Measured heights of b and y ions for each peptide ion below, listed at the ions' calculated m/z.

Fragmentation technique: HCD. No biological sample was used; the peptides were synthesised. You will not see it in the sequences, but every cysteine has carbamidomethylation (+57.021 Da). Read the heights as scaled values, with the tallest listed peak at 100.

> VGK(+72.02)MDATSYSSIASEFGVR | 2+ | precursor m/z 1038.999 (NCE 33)
157.097 (5) [b2]
175.119 (37) [y1]
331.209 (15) [y3]
357.213 (100) [b3]
478.277 (24) [y4]
488.254 (6) [b4]
603.281 (6) [b5]
607.320 (6) [y5]
694.352 (23) [y6]
765.389 (43) [y7]
878.473 (12) [y8]
965.505 (27) [y9]
1052.537 (69) [y10]
1215.600 (50) [y11]
1302.632 (85) [y12]
1403.680 (63) [y13]
1474.717 (40) [y14]
1589.744 (46) [y15]
1720.785 (26) [y16]

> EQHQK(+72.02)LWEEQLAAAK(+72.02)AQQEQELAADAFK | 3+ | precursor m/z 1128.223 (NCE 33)
147.113 (32) [y1]
258.108 (67) [b2]
294.181 (39) [y2]
365.218 (41) [y3]
395.167 (15) [b3]
480.245 (57) [y4]
523.226 (24) [b4]
551.282 (68) [y5]
576.278 (22) [b8(2+)]
622.320 (80) [y6]
625.307 (4) [y11(2+)]
640.799 (23) [b9(2+)]
704.828 (44) [b10(2+)]
723.342 (62) [b5]
735.404 (53) [y7]
761.370 (14) [b11(2+)]
796.889 (13) [b12(2+)]
836.426 (100) [b6]
864.446 (34) [y8]
992.505 (32) [y9]
1022.505 (65) [b7]
1121.547 (54) [y10]
1151.548 (62) [b8]
1249.606 (38) [y11]
1280.591 (34) [b9]
1377.664 (39) [y12]
1408.649 (36) [b10]
1448.702 (75) [y13]
1494.751 (8) [y25(2+)]
1521.733 (21) [b11]
1592.770 (30) [b12]
1648.818 (29) [y14]
1663.807 (22) [b13]
1719.855 (19) [y15]
1734.845 (17) [b14]
1790.892 (14) [y16]
1861.929 (6) [y17]

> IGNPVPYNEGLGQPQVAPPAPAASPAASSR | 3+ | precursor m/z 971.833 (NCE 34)
175.119 (42) [y1]
285.156 (10) [b3]
382.208 (8) [b4]
457.738 (19) [y10(2+)]
481.277 (17) [b5]
590.309 (97) [y13(2+)]
914.469 (51) [y10]
985.506 (11) [y11]
1082.559 (24) [y12]
1154.584 (8) [b11]
1179.612 (100) [y13]
1250.649 (17) [y14]
1339.664 (12) [b13]

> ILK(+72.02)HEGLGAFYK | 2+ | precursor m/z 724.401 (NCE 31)
147.113 (100) [y1]
227.175 (25) [b2]
310.176 (64) [y2]
378.208 (5) [y7(2+)]
427.292 (53) [b3]
457.245 (31) [y3]
460.764 (2) [b8(2+)]
511.259 (30) [y9(2+)]
667.859 (16) [y11(2+)]
693.393 (4) [b5]
698.387 (17) [y6]
750.414 (8) [b6]
755.409 (34) [y7]
884.451 (49) [y8]
991.557 (30) [b9]
1021.510 (62) [y9]
1138.625 (17) [b10]
1221.626 (34) [y10]
1301.689 (3) [b11]

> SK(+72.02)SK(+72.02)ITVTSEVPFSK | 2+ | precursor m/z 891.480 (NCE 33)
147.113 (5) [y1]
234.145 (13) [y2]
288.155 (50) [b2]
375.187 (15) [b3]
381.213 (5) [y3]
478.266 (100) [y4]
575.304 (9) [b4]
577.334 (12) [y5]
603.317 (1) [b10(2+)]
688.388 (3) [b5]
706.377 (3) [y6]
789.435 (2) [b6]
793.409 (8) [y7]
888.504 (1) [b7]
894.457 (21) [y8]
989.551 (1) [b8]
993.525 (10) [y9]
1076.583 (2) [b9]
1094.573 (36) [y10]
1207.657 (18) [y11]
1407.773 (5) [y12]
1494.805 (13) [y13]

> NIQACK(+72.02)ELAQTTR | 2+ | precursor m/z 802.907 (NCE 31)
175.119 (100) [y1]
228.134 (53) [b2]
276.167 (20) [y2]
356.193 (28) [b3]
377.214 (22) [y3]
427.230 (22) [b4]
505.273 (21) [y4]
509.780 (9) [y8(2+)]
576.310 (19) [y5]
587.261 (24) [b5]
589.795 (7) [y9(2+)]
614.803 (1) [b10(2+)]
689.394 (32) [y6]
715.851 (5) [b12(2+)]
745.885 (4) [y12(2+)]
818.437 (46) [y7]
1018.553 (40) [y8]
1329.647 (1) [b11]

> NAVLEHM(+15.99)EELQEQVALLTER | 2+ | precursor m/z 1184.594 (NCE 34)
175.119 (100) [y1]
186.087 (48) [b2]
285.156 (97) [b3]
398.240 (33) [b4]
405.209 (44) [y3]
518.293 (34) [y4]
664.341 (26) [b6]
702.414 (36) [y6]
1058.584 (50) [y9]
1186.643 (63) [y10]
1299.727 (67) [y11]
1557.812 (41) [y13]

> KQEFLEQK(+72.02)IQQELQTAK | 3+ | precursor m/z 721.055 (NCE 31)
147.113 (100) [y1]
218.150 (28) [y2]
257.161 (10) [b2]
319.198 (40) [y3]
386.203 (12) [b3]
409.224 (8) [y7(2+)]
447.256 (18) [y4]
473.254 (14) [y8(2+)]
529.796 (6) [y9(2+)]
533.272 (22) [b4]
552.290 (37) [b8(2+)]
560.340 (34) [y5]
608.832 (7) [b9(2+)]
646.356 (35) [b5]
672.862 (2) [b10(2+)]
689.383 (28) [y6]
758.404 (10) [y12(2+)]
775.398 (34) [b6]
801.412 (6) [b12(2+)]
817.441 (35) [y7]
888.481 (11) [y14(2+)]
903.457 (23) [b7]
945.500 (69) [y8]
1058.584 (27) [y9]
1103.573 (67) [b8]
1216.657 (19) [b9]
1258.700 (8) [y10]
1344.716 (12) [b10]